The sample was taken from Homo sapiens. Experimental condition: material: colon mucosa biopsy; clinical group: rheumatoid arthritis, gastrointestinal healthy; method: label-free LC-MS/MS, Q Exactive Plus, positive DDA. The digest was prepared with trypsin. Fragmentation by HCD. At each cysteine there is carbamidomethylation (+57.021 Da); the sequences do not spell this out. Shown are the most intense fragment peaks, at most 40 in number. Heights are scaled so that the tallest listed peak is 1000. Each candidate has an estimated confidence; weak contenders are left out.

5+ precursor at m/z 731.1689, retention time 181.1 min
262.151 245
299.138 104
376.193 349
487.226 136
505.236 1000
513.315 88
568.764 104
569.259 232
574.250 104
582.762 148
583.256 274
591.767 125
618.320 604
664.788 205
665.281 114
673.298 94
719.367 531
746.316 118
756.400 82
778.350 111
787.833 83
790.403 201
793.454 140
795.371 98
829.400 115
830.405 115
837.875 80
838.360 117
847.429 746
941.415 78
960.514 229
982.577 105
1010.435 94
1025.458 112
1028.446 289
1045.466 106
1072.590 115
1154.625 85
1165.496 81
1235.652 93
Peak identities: 262.151 = y2, 376.193 = y3, 487.226 = y4-H2O, 505.236 = y4, 513.315 = internal-LRDK, 582.762 = b11-H2O++, 583.256 = b11-NH3++, 591.767 = b11++, 618.320 = y5, 664.788 = b12-NH3++, 673.298 = b12++, 719.367 = y6, 746.316 = b13-NH3++, 778.350 = b8-NH3, 790.403 = y7, 793.454 = y14++, 795.371 = b8, 830.405 = y8-NH3, 847.429 = y8, 941.415 = b9-NH3, 960.514 = y9, 1025.458 = b18-NH3++, 1028.446 = b10-NH3, 1045.466 = b10, 1072.590 = y19++, 1165.496 = b11-NH3, 1235.652 = y21++
Peptide: QGPGPSRDYSHYYTTIQDLRDKILGATIENSR
Assignment confidence: high, 90%
PTMs: none | Formula: C158H247N47O53 | Monoisotopic mass: 3650.8077 Da | Precursor error: +0.1 ppm | Explained intensity: 82% | Backbone bonds with an ion: 14 of 31 | Protein: Keratin, type I cytoskeletal 19 (KRT19, P08727) | Position in protein: 119-150 | Observed mass: 3650.808 Da | Residues the ladder does not order: Q1-D8, Y9-S10, T14-D18, L19-I23, S31-R32